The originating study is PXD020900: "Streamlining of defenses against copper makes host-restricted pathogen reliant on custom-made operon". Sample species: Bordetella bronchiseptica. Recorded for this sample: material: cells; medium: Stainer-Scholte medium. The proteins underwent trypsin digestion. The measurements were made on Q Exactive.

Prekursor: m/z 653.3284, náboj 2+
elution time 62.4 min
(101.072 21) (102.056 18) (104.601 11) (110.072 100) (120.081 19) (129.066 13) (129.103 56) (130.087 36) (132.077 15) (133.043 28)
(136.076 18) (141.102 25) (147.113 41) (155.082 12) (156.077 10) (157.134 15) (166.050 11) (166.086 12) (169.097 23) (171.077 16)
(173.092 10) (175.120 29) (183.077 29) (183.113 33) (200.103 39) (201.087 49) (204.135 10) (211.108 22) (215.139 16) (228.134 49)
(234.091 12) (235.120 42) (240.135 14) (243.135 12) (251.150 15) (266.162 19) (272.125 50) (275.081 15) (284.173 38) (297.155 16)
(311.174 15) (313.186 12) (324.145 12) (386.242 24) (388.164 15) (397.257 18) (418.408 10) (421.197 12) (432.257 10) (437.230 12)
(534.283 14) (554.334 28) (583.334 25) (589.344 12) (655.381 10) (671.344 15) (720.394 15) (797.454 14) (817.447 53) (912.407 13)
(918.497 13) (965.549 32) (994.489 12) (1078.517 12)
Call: LNC(cam)TPHWLHK
Probability correct: 99%
Chemical formula: C59H88N18O14S
Matched intensity: 41%
Measured neutral mass: 1304.642 Da
Ion assignments: imm H = 110.072; y1-H2O+ = 129.103; y1-NH3+ = 130.087; imm C(cam) = 133.043; y1+ = 147.113; b2-NH3+ = 211.108; b2+ = 228.134; y2-H2O+ = 266.162; y2+ = 284.173; b3+ = 388.164; y3+ = 397.257; int. PHW = 421.197; int. HWL = 437.230; int. PHWL = 534.283; y4+ = 583.334; int. PHWLH = 671.344; y5+ = 720.394; y6+ = 817.447; y7+ = 918.497; y8+ = 1078.517